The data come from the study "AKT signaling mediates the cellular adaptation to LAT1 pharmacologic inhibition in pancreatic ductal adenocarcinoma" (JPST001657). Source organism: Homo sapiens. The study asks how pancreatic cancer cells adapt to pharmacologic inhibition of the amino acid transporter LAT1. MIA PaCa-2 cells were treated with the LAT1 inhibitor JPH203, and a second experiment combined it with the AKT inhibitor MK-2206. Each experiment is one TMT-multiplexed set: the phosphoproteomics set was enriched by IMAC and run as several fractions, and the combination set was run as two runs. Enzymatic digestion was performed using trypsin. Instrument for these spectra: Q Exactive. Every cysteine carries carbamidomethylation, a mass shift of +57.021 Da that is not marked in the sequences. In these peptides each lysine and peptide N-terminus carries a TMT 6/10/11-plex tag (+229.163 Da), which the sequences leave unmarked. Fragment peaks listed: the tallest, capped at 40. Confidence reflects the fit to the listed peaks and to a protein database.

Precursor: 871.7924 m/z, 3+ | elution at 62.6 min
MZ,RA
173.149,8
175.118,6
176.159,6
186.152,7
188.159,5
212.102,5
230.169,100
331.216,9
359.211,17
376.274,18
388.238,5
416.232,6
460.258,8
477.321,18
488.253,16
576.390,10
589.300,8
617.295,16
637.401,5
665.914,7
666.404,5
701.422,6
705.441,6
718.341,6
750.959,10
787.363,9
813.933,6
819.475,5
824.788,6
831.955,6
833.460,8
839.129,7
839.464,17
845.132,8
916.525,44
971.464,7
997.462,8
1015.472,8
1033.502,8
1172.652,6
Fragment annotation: y1 +K 376.274 | y2 +T 477.321 | y3 +V 576.390 | y5 +NE 819.475 | y6 +P 916.525 | y7(2+) +K 637.401 | y9(2+) +AG 701.422 | y10(2+) +V 750.959 | b1 +E 359.211 | b2 +E 488.253 | b3 +E 617.295 | b4 +T 718.341 | b5-98 787.363 | b7-98 1015.472 | a1 331.216 | a2 460.258 | a3 589.300 | p-98(3+) 839.129 | PN internal 212.102 | cleaved tag 230.169 | p-98(3+) iso1 839.464
First choice: EEETS(ph)IDVAGKPNEVTK
Chance of being right: 0.95
Formula: C101[13C]12H189N23[15N]3O41P
Theoretical neutral mass: 2612.3555 Da
Mass error: -0.0 ppm
Explained intensity: 73%
Bonds covered: 12 of 16
Protein's organism: Homo sapiens
Order not shown by the fragments: S5-D7, A9-G10, N13-E14